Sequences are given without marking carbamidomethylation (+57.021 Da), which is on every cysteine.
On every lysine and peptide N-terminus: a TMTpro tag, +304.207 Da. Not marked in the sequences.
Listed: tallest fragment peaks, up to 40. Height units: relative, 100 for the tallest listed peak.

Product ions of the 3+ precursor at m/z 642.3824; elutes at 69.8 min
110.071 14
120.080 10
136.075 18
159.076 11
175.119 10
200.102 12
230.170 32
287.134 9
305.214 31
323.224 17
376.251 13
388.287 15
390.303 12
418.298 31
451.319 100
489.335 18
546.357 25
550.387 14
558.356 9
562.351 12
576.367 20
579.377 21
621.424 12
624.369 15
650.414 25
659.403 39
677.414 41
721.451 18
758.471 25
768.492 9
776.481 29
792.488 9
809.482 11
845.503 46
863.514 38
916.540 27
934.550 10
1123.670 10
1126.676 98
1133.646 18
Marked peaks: y1 at 451.319 | y2 at 579.377 | y3 at 650.414 | y4 at 721.451 | y5 at 792.488 | b1 at 376.251 | b2 at 489.335 | b3 at 576.367 | b4 at 677.414 | b5 at 776.481 | b6 at 863.514 | b7 at 934.550 | b9 at 1133.646 | y2-NH3 at 562.351 | b3-H2O at 558.356 | b4-H2O at 659.403 | b5-H2O at 758.471 | b6-H2O at 845.503 | b7-H2O at 916.540 | int. SA at 159.076 | int. AQ at 200.102 | int. SAQ at 287.134 | cleaved tag at 305.214
Assignment: ALSTVSAQAAAAQK, high
Formula: C71[13C]14H147N19[15N]4O26 | Calculated monoisotopic mass: 1924.1239 Da | Precursor mass error: +0.8 ppm | Residues whose order the peaks leave open: Q8-A9

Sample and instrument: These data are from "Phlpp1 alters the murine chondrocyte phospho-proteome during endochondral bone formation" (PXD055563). Sample source (organism): Mus musculus. Conditions of this sample: material: chondrocytes; extract: total protein (unenriched); fraction: 12. Peptides were produced with trypsin as the protease. The measurements were made on Orbitrap Fusion Lumos.